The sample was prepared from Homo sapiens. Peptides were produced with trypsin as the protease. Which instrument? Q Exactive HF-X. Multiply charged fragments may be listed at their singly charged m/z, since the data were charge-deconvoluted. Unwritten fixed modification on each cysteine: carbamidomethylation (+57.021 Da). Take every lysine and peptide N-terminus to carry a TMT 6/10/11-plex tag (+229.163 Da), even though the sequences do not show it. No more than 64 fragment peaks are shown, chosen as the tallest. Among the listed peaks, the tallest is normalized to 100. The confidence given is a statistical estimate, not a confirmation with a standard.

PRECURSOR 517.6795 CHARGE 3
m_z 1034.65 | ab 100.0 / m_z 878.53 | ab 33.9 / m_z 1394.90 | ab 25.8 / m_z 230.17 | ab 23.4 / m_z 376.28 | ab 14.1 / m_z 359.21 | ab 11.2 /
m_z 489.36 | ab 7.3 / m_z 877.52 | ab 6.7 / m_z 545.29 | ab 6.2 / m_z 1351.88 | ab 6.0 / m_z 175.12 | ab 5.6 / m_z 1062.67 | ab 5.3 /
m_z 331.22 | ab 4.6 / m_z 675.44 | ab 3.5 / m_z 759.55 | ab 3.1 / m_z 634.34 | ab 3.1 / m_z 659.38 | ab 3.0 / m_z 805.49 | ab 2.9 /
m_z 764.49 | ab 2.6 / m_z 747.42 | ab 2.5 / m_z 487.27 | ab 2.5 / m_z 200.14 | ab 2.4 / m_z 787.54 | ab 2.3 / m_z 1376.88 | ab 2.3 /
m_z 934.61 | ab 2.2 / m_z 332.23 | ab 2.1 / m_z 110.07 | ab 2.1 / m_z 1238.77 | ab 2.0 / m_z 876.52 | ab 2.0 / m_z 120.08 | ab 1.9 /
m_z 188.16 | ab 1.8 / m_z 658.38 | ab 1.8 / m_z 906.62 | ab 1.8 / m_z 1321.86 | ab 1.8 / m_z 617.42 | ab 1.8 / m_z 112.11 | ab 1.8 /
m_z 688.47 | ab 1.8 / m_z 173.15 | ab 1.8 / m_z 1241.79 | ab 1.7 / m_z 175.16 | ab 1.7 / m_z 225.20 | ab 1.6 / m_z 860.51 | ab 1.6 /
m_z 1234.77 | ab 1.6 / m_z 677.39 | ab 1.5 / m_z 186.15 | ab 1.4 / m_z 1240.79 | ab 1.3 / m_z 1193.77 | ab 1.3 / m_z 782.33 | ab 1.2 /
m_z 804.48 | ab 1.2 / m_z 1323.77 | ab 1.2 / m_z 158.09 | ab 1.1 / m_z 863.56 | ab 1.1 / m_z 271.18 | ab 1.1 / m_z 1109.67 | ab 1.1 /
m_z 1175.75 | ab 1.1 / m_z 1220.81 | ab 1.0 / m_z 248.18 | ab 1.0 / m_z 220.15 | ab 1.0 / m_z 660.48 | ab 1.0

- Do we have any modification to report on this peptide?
  No, nothing to report.

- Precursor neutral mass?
  Applying (m/z − 1.00728) × 3 yields 1550.017 Da.

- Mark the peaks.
  y1 +K = 376.28, y2 +L = 489.36, y3 +Q = 617.42, y4 +F = 764.49, y5 +V = 863.56, y6 +K = 1220.81, b1 +T = 331.22, b2 +K = 688.47, b3 +V = 787.54, b4 +F = 934.61, b5 +Q = 1062.67, b6 +L = 1175.75, a2 = 660.48, a3 = 759.55, a4 = 906.62, immonium F = 120.08, tag ion = 230.17

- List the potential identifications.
  #1 TKVFQLK (99%)

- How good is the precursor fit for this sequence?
  The computed m/z is 517.6794; the error is therefore +0.2 ppm.

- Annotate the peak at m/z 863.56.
  The annotation at m/z 863.56 is y5, which stands for the last 5 residues (VFQLK), charge 1+.

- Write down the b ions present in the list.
  b1, b2, b3, b4, b5 and b6.